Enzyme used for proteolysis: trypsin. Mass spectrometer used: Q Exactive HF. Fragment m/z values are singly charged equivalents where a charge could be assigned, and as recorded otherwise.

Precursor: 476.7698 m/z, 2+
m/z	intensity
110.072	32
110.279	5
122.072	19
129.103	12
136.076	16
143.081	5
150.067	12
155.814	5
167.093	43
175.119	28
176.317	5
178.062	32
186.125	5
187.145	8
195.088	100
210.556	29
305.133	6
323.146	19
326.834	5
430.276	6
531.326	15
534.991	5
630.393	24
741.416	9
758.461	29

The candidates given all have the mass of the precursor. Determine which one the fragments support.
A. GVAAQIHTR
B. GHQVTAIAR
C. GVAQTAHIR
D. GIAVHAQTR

Option: B; peptide: GHQVTAIAR. Matched fragment ions of the b and y series: 1 for A, 7 for B, 1 for C and 1 for D.

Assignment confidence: 0.99
Fragment matches: 175.12 [y1]; 430.28 [y4]; 531.33 [y5]; 630.39 [y6]; 758.46 [y7]; 195.09 [b2]; 323.15 [b3]; 741.42 [y7-NH3]; 305.13 [b3-H2O]; 167.09 [a2]; 110.07 [Imm-H]